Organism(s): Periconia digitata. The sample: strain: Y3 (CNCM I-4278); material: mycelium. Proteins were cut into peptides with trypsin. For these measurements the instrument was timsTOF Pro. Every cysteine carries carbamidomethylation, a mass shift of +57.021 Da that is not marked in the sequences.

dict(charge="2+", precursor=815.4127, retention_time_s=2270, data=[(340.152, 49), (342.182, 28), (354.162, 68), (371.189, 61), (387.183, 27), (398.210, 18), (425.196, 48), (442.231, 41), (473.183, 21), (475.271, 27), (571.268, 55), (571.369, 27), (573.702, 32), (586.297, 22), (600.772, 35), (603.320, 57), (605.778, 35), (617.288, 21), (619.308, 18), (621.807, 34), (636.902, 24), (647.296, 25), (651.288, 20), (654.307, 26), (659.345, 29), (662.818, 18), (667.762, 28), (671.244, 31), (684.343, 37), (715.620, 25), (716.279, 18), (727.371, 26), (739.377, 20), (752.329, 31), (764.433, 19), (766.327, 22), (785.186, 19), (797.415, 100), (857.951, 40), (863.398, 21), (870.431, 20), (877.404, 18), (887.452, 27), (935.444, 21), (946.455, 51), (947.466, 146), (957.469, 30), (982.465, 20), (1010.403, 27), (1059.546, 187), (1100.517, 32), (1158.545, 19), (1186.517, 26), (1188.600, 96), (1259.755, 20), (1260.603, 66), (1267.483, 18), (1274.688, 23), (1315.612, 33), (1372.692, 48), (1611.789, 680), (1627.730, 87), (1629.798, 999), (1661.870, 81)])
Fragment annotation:
y4+ 603.320
y7+ 946.455
y8+ 1059.546
y9+ 1188.600
y11+ 1372.692
b3+ 371.189
b4+ 442.231
b5+ 571.268
b6+ 684.343
y4-NH3+ 586.297
y10-NH3++ 621.807
b3-NH3+ 354.162
b4-NH3+ 425.196
precursor+ 1629.798
Candidate sequences:
1) QELAEIDDLEIWR [fairly confident, 90%]
Mods: none
Theoretical neutral mass: 1628.8046 Da
Mass error: +3.8 ppm
Protein's organism: Periconia digitata
Observed mass: 1628.811 Da
Order not fixed by the main ion series: Q1-E2, D7-L9, E10-R13